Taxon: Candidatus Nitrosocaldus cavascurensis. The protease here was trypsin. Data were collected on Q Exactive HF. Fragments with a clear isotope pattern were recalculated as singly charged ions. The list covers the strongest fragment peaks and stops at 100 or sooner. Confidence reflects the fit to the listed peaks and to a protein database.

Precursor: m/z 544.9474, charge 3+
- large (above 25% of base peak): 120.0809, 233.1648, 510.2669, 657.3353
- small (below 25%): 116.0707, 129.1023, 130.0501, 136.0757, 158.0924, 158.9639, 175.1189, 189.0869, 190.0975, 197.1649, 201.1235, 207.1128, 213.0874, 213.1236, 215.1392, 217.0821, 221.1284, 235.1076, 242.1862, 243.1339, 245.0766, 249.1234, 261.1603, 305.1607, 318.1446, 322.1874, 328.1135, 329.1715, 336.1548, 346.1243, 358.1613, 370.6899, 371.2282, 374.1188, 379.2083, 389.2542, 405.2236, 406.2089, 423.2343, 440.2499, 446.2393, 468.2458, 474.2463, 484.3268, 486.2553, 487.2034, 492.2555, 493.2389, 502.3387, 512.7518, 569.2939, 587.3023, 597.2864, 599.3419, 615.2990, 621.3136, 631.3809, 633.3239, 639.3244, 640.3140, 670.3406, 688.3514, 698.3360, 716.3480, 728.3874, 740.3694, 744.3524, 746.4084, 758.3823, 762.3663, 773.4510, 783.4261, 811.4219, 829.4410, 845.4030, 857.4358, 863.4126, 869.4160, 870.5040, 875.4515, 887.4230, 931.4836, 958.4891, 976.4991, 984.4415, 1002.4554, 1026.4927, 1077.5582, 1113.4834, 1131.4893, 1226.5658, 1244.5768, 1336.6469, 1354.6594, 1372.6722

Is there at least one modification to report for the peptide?
None to report.

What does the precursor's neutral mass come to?
Evaluating 3 × (m/z − 1.00728) gives 1631.820 Da.

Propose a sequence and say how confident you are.
FIKIEDETFSTFR
Posterior probability: 99%

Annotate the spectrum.
m/z 175.12: y1+
m/z 322.19: y2+
m/z 423.23: y3+
m/z 510.27: y4+
m/z 657.34: y5+
m/z 329.17: y5++
m/z 758.38: y6+
m/z 887.42: y7+
m/z 1002.46: y8+
m/z 1131.49: y9+
m/z 1244.58: y10+
m/z 1372.67: y11+
m/z 261.16: b2+
m/z 389.25: b3+
m/z 502.34: b4+
m/z 631.38: b5+
m/z 746.41: b6+
m/z 875.45: b7+
m/z 976.50: b8+
m/z 158.09: y1-NH3+
m/z 305.16: y2-NH3+
m/z 405.22: y3-H2O+
m/z 406.21: y3-NH3+
m/z 492.26: y4-H2O+
m/z 493.24: y4-NH3+
m/z 639.32: y5-H2O+
m/z 640.31: y5-NH3+
m/z 740.37: y6-H2O+
m/z 370.69: y6-H2O++
m/z 869.42: y7-H2O+
m/z 984.44: y8-H2O+
m/z 1113.48: y9-H2O+
m/z 1226.57: y10-H2O+
m/z 1354.66: y11-H2O+
m/z 484.33: b4-H2O+
m/z 857.44: b7-H2O+
m/z 958.49: b8-H2O+
m/z 597.29: b10-NH3++
m/z 233.16: a2+
m/z 189.09: internal ST
m/z 207.11: internal FS-CO
m/z 215.14: internal IE-CO
m/z 217.08: internal ED-CO
m/z 221.13: internal TF-CO
m/z 235.11: internal FS
m/z 242.19: internal IK
m/z 243.13: internal IE
m/z 245.08: internal ED
m/z 249.12: internal TF
m/z 318.14: internal TFS-H2O
m/z 328.11: internal DET-H2O
m/z 336.15: internal TFS
m/z 346.12: internal DET
m/z 358.16: internal IED
m/z 371.23: internal KIE
m/z 374.12: internal EDE
m/z 486.26: internal KIED
m/z 487.20: internal IEDE
m/z 120.08: immonium F

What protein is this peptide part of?
Ammonia monooxygenase subunit B (amoB, A0A2I7UGI0), residues 41 to 53.

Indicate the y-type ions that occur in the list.
y1, y2, y3, y4, y5, y6, y7, y8, y9, y10 and y11.

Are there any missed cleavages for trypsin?
The sequence shows 1: after K3.

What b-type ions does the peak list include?
b2, b3, b4, b5, b6, b7 and b8.